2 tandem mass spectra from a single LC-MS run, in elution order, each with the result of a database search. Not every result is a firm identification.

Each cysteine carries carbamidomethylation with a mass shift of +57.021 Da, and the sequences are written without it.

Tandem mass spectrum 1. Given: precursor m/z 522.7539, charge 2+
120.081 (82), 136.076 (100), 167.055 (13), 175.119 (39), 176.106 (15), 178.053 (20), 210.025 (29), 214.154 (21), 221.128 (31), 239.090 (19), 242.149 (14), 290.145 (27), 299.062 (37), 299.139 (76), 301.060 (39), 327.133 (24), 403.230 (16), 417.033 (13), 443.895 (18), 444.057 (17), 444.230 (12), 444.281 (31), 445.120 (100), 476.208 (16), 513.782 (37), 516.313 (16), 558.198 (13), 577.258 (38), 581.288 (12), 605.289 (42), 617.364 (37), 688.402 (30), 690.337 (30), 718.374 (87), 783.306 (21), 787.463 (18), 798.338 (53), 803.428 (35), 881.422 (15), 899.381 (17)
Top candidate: YYLDSLDR [likely] / YYLTDVDR [long shot]
What each peak is for the first candidate: 136.076: imm Y, 718.374: y6, 299.139: a2, 605.289: y5, 175.119: y1, 290.145: y2, 327.133: b2, 403.230: y3
Probably mixed in: QLLLTADDR, charge 2, m/z 522.79; its peaks: 242.149: b2, 476.208: y4, 577.258: y5, 690.337: y6, 803.428: y7

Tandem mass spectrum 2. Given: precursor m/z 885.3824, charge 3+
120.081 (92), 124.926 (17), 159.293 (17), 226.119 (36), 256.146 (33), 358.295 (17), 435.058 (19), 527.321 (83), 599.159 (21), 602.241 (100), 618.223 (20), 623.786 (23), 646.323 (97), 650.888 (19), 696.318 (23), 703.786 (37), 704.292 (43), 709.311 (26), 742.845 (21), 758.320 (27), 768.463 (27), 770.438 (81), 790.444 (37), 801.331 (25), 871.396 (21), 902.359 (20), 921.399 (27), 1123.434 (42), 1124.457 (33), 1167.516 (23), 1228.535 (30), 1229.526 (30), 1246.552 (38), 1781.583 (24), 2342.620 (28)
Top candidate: unidentified

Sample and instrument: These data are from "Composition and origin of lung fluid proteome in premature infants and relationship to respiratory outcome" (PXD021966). The sample was taken from Homo sapiens. Global proteomics of tracheal aspirate and plasma from intubated extremely premature infants with lung injury, to find the composition and origin of lung fluid proteins and candidate biomarkers of later respiratory outcome. This deposit contains tracheal aspirate and plasma runs from different infants. Sample details: material: tracheal aspirate; clinical group: intubated premature infant with lung injury. For digestion, trypsin was used. Acquisition details: instrument Q Exactive, fragmentation HCD.